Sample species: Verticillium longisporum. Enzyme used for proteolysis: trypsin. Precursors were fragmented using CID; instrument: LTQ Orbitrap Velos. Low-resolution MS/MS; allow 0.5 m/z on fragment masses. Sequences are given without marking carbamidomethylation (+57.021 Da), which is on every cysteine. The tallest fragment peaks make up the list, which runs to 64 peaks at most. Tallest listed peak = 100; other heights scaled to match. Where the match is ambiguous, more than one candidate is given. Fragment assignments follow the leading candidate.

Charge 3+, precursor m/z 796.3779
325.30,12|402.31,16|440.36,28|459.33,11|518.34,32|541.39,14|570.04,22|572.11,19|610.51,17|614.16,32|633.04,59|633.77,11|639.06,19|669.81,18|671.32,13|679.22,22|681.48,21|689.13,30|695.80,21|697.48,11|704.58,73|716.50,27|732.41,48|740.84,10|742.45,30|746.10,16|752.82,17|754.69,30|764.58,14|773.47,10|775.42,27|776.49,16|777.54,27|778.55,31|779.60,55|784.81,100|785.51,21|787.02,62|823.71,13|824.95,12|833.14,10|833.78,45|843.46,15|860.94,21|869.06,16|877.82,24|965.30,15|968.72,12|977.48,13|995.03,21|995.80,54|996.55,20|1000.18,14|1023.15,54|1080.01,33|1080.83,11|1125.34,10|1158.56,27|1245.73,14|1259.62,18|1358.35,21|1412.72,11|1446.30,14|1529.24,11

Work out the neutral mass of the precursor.
(m/z − 1.00728) × 3 = 2386.112 Da.

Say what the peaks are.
{"b3-H2O": 325.30, "y5": 518.34, "b10(2+)": 572.11, "y6": 633.04, "b6-H2O": 671.32, "b6": 689.13, "y7": 704.58, "b13-H2O(2+)": 716.50, "y8": 775.42, "y8 13C": 776.49, "b16-H2O(2+)": 869.06, "b16(2+)": 877.82, "y10-H2O": 977.48, "y10": 995.80, "y19(2+)": 1023.15, "y20(2+)": 1080.01, "y11": 1158.56, "y12": 1245.73}

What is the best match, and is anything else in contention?
QTLDACKPEVSYGYAADGNSIK, 99%

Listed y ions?
y5, y6, y7, y8, y10, y11, y12, y19 and y20.

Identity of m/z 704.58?
mz=704.58; ion=y7; description=the last 7 residues (ADGNSIK), charge 1+

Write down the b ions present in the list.
b6, b10 and b16.

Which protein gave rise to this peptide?
Extracellular serine-rich protein (BN1708_008869, A0A0G4N8T0), residues 801 to 822 (other genes whose proteins hold it: 2).